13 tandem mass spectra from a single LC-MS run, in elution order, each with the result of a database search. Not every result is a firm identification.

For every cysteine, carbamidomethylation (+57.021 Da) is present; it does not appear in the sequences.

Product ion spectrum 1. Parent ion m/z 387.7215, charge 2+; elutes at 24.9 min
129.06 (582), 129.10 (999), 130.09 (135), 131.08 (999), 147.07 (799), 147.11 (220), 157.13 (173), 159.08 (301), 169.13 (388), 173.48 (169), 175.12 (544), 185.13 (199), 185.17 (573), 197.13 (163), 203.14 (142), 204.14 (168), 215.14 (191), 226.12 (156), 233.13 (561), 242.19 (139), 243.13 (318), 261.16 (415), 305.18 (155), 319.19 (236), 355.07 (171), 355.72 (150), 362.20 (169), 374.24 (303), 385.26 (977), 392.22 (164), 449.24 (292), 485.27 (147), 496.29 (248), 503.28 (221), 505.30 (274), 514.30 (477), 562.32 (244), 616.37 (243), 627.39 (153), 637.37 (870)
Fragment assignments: 129.10: y1-H2O; 130.09: y1-NH3; 131.08: a2; 147.11: y1; 159.08: b2; 261.16: y2; 374.24: y3; 485.27: y4-H2O; 503.28: y4; 616.37: y5
Peptide: SALELNK
How sure: strong

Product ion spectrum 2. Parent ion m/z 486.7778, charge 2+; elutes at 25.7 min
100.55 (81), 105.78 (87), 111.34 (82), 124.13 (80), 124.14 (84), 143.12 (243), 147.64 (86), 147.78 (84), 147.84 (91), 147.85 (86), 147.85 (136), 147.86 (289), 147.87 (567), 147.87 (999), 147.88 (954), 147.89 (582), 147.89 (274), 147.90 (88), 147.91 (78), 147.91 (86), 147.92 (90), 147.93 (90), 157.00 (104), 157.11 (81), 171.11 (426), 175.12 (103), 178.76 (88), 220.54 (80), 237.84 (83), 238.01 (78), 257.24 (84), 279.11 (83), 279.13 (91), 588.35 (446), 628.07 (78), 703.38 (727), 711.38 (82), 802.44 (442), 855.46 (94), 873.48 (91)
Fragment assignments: none made
Peptide: unassigned

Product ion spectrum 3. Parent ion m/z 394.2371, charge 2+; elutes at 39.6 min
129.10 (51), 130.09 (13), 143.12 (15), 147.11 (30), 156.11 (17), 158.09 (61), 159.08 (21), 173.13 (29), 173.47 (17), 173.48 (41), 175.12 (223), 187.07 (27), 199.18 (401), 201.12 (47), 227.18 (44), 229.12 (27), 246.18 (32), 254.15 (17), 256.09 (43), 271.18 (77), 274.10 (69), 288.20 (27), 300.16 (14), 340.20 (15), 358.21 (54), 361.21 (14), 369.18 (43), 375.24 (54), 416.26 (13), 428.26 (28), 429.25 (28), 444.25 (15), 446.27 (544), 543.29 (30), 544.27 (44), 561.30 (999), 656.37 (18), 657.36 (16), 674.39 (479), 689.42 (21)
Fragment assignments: 158.09: y1-NH3; 159.08: int AS; 173.13: int SL-CO; 175.12: y1; 187.07: int DA; 199.18: a2; 201.12: int SL; 227.18: b2; 229.12: int LD; 256.09: int DAS-H2O; 271.18: y2-NH3; 274.10: int DAS; 288.20: y2; 300.16: int LDA; 358.21: y3-NH3; 375.24: y3; 428.26: y4-H2O; 429.25: y4-NH3; 446.27: y4; 543.29: y5-H2O; 544.27: y5-NH3; 561.30: y5; 656.37: y6-H2O; 657.36: y6-NH3; 674.39: y6
Peptide: ILDASLR
How sure: very strong

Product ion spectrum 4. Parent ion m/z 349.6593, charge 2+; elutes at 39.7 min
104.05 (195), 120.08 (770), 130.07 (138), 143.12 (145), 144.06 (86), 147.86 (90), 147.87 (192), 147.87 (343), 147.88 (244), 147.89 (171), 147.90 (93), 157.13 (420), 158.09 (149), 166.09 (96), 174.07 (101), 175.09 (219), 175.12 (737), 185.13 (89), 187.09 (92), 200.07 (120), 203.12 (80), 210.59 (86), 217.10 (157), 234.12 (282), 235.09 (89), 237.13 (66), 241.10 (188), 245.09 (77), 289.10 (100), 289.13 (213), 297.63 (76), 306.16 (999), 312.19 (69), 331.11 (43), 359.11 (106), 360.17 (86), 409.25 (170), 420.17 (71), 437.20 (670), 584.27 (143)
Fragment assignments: none made
Peptide: not identified

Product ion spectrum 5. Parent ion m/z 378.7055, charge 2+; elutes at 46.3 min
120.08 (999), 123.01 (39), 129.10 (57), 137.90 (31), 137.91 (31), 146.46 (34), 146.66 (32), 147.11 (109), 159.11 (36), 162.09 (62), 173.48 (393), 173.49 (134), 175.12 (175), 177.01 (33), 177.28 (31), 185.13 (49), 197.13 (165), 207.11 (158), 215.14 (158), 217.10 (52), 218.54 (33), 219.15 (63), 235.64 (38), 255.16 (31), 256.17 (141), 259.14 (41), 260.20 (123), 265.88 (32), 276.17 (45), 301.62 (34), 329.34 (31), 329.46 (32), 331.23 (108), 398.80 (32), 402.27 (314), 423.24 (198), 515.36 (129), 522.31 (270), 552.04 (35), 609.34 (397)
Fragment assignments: none made
Peptide: none found

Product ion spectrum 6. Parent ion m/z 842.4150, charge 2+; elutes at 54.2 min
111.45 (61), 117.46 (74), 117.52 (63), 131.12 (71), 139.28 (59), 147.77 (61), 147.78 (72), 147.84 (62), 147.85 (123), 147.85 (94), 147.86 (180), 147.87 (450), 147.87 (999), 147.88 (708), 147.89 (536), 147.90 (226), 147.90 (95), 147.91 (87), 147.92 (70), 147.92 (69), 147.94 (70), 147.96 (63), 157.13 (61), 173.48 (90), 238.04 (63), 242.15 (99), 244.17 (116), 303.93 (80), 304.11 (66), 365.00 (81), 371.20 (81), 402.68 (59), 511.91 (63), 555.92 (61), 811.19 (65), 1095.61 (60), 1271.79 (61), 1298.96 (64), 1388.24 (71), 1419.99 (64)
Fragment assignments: none made
Peptide: unknown

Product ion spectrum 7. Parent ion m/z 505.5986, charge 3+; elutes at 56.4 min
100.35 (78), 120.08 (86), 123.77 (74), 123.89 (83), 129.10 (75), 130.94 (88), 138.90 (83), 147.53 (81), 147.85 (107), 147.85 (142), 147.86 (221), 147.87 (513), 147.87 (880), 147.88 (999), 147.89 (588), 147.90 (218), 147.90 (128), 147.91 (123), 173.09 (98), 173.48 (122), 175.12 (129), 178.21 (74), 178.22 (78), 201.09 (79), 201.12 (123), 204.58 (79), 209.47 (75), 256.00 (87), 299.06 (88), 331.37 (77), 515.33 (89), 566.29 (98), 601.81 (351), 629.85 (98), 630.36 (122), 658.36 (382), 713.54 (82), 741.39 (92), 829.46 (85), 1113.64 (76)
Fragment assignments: 175.12: y1; 515.33: y4; 630.36: y5; 741.39: y6-NH3; 829.46: y7
Peptide: EKVDDVAQDIVQR
How sure: moderate

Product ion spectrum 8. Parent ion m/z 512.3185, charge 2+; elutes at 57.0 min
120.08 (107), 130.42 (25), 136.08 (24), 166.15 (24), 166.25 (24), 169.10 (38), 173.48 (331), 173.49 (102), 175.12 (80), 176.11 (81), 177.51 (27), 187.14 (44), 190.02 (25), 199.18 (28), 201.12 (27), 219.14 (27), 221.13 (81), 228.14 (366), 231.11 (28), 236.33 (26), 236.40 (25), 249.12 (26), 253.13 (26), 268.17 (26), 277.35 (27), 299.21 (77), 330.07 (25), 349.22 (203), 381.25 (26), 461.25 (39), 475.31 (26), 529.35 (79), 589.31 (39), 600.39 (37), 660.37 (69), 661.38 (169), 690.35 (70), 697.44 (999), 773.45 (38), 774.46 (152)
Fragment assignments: 169.10: int PA; 175.12: y1; 228.14: b3; 268.17: int VPA; 349.22: y7^2; 381.25: int LVPA; 529.35: y5; 600.39: y6; 697.44: y7
Peptide: GGLVPAAVIAR
How sure: moderate

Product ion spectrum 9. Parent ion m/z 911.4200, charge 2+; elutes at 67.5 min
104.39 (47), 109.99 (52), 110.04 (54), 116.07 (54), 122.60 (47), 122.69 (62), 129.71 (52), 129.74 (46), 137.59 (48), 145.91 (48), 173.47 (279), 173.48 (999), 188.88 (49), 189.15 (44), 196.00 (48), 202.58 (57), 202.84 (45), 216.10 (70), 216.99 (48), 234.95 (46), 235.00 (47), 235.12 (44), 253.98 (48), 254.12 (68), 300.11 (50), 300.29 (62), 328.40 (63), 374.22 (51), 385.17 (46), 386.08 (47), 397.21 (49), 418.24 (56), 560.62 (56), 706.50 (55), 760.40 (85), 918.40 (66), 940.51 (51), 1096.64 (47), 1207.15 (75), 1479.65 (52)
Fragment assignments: 216.10: b2; 374.22: y4; 760.40: y8
Peptide: TNVDSMDEAVSAIDGAAR
How sure: weak

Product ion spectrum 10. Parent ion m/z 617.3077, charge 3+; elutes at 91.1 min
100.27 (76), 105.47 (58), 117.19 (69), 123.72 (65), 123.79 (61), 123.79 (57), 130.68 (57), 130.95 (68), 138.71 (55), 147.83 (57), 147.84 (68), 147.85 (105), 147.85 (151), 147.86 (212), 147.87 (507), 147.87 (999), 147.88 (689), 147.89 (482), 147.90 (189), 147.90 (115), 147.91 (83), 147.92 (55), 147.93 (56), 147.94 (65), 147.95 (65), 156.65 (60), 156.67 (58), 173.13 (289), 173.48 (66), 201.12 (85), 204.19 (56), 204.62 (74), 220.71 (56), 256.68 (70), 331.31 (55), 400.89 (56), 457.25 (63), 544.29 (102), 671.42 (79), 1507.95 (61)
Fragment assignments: 173.13: a2; 201.12: b2; 457.25: y4; 544.29: y5
Peptide: SLVYTHSFEELSNPAR
How sure: weak

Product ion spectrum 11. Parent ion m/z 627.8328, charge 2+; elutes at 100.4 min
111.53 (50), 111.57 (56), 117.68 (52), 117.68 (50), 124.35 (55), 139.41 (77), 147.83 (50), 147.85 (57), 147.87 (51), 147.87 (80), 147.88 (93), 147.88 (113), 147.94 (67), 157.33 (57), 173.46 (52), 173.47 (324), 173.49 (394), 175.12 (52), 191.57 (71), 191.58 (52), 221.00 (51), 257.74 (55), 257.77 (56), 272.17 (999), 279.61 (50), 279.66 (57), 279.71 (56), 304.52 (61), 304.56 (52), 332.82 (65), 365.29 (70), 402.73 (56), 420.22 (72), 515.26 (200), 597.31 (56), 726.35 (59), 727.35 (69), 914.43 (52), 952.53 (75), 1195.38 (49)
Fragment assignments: none made
Peptide: no peptide assigned

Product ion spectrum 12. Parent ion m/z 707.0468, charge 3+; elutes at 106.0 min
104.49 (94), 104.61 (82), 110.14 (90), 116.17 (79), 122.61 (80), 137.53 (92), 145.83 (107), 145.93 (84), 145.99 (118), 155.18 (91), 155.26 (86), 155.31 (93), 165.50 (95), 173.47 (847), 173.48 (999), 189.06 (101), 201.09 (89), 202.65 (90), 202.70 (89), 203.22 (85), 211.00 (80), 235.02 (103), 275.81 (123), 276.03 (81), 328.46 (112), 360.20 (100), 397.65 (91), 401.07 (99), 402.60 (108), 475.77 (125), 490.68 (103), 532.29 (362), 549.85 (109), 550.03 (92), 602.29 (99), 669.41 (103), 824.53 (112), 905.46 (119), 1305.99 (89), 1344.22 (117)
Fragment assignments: 475.77: b10-H2O^2; 532.29: y4; 905.46: y7
Peptide: STVIKGPSTPFVMELPPYR
How sure: weak

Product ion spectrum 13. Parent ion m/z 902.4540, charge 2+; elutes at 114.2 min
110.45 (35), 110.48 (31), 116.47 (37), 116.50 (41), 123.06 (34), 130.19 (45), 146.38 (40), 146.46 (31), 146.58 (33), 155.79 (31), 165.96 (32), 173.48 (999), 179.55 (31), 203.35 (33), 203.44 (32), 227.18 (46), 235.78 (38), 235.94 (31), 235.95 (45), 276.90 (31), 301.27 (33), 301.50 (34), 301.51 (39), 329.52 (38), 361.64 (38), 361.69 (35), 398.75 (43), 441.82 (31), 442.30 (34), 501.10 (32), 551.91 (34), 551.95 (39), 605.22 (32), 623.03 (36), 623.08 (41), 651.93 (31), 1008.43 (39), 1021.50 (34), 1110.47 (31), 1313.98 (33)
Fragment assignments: 227.18: b2; 1008.43: y9
Peptide: LLLLDEVCDGLDAMAR
How sure: weak

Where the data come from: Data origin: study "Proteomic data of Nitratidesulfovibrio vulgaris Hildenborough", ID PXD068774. Sample: Nitratidesulfovibrio vulgaris str. Hildenborough. The study examines how the sulfonamide antibiotic sulfamethoxazole (SMX) affects the physiology and proteome of the sulfate-reducing bacterium Nitratidesulfovibrio vulgaris Hildenborough, which transforms SMX anaerobically. Triplicate cultures grown on hydrogen plus acetate with sulfate, with or without 100 µM SMX, and SMX cultures grown with lactate and sulfate were harvested in stationary phase for label-free shotgun proteomics. Recorded for this sample: strain: Hildenborough DSM 644; material: whole cell pellet; treatment: no sulfamethoxazole; dose: 0 µM; medium: hydrogen, acetate, sulfate; time: day 31, late stationary phase; extract: tryptic digest of crude extract. Protease: trypsin. These are HCD spectra acquired on Orbitrap Fusion.